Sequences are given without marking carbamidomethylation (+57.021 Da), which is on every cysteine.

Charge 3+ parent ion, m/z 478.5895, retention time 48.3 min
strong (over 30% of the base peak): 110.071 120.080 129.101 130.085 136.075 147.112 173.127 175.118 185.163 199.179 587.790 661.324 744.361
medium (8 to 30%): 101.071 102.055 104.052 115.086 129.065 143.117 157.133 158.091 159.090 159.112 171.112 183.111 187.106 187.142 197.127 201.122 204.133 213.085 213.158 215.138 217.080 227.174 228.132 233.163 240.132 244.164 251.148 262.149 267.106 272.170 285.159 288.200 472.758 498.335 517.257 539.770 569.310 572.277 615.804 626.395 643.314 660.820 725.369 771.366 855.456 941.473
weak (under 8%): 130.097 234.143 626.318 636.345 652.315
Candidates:
- LIEHGLSDSGHIR | firm
Mods: none; Error: +3.1 ppm; Explained intensity: 21%; From protein: 54 kDa nucleoporin (NUP54, A0A671VBZ0); Neutral mass: 1432.747 Da
Fragment matches: 175.118 y1, 288.200 y2, 569.310 y5, 285.159 y5++, 771.366 y7, 941.473 y9, 539.770 y10++, 227.174 b2, 158.091 y1-NH3, 652.315 y12-NH3++, 199.179 a2, 102.055 immonium E, 110.071 immonium H

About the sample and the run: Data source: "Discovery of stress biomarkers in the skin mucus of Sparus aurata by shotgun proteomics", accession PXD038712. The sample originates from Sparus aurata. The sample: material: skin mucus; treatment: hypoxia. Proteins were cut into peptides with trypsin. Instrument = Q Exactive.